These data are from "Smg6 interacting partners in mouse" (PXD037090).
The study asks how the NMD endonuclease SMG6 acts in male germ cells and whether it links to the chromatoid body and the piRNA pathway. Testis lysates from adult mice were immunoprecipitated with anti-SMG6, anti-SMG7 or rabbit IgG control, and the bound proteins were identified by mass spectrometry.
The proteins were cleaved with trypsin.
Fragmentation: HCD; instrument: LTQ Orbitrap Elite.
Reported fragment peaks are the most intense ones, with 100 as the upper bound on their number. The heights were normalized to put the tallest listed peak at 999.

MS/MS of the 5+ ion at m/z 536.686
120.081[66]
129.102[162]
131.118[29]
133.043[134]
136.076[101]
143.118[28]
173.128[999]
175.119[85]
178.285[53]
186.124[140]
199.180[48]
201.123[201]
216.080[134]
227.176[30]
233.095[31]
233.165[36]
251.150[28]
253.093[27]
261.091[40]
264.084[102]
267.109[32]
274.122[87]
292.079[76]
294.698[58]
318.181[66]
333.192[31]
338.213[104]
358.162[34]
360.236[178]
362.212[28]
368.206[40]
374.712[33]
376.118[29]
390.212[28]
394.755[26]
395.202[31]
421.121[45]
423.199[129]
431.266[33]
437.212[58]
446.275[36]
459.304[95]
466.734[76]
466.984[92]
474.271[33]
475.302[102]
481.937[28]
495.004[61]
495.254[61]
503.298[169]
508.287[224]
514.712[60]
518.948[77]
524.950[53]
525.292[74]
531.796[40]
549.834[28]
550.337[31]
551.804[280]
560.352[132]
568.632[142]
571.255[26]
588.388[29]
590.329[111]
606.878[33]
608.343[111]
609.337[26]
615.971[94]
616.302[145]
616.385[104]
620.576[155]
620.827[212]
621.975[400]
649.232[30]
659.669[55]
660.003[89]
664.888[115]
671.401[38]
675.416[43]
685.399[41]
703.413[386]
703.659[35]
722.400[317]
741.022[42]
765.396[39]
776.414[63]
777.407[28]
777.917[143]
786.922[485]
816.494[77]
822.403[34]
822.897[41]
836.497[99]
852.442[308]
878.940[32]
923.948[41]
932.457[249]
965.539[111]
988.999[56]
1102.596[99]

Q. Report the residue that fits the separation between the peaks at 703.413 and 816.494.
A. A residue mass of 113.084, that of leucine or isoleucine (L/I), matches the observed gap of 113.081.

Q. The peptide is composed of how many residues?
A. Number of residues: 23.

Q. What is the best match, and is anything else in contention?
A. SLGKFGIIC(cam)MEDLIHEIYTVGKR (99%)

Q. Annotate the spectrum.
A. 175.119: y1 | 360.236: y3 | 459.304: y4 | 560.352: y5 | 362.212: y6++ | 836.497: y7 | 965.539: y8 | 1102.596: y9 | 551.804: y9++ | 368.206: y9+++ | 608.343: y10++ | 664.888: y11++ | 722.400: y12++ | 481.937: y12+++ | 786.922: y13++ | 524.950: y13+++ | 852.442: y14++ | 568.632: y14+++ | 932.457: y15++ | 621.975: y15+++ | 988.999: y16++ | 659.669: y16+++ | 765.396: y19+++ | 201.123: b2 | 590.329: b6 | 703.413: b7 | 816.494: b8 | 474.271: y8-H2O++ | 777.917: y13-H2O++ | 923.948: y15-NH3++ | 685.399: b7-H2O | 173.128: a2 | 675.416: a7 | 186.124: int(GK) | 199.180: int(II-CO) | 227.176: int(II) | 233.095: int(ME-CO) | 251.150: int(IH) | 261.091: int(ME) | 264.084: int(C(cam)M-CO) | 267.109: int(HE) | 274.122: int(IC(cam)) | 292.079: int(C(cam)M) | 318.181: int(FGI) | 333.192: int(GKF) | 358.162: int(EDL) | 376.118: int(MED) | 390.212: int(GKFG) | 421.121: int(C(cam)ME) | 431.266: int(FGII) | 446.275: int(LGKF) | 120.081: imm F | 133.043: imm C(cam) | 136.076: imm Y | 660.003: y16+++ 13C